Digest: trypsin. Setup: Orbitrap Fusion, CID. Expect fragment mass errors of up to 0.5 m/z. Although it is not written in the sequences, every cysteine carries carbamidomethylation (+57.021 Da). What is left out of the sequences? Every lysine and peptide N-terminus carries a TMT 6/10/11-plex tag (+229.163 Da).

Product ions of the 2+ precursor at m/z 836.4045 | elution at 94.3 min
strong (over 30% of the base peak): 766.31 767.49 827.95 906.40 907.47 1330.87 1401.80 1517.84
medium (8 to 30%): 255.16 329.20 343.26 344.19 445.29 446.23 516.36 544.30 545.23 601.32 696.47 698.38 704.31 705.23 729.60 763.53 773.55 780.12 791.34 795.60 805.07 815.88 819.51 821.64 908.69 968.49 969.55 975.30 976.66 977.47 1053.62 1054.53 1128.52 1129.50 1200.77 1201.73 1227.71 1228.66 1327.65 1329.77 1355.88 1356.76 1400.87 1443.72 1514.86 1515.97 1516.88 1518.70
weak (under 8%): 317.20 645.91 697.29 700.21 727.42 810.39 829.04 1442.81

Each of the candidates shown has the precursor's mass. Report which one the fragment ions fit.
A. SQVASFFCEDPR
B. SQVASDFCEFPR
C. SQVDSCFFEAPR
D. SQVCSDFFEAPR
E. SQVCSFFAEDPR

D fits best.

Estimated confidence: confident, 99%
Peak labels:
b6	906.40
y6	766.31
b9	1329.77
y3	343.26
b2	445.29
b5	791.34
y9	1128.52
b3	544.30
b7	1053.62
b4	704.31
a5	763.53
b5-18	773.55
b8	1200.77
y10	1227.71
a3	516.36
y2-17	255.16
y8	968.49
y5-18	601.32
b2 M+1	446.23
b8 M+1	1201.73
b1	317.20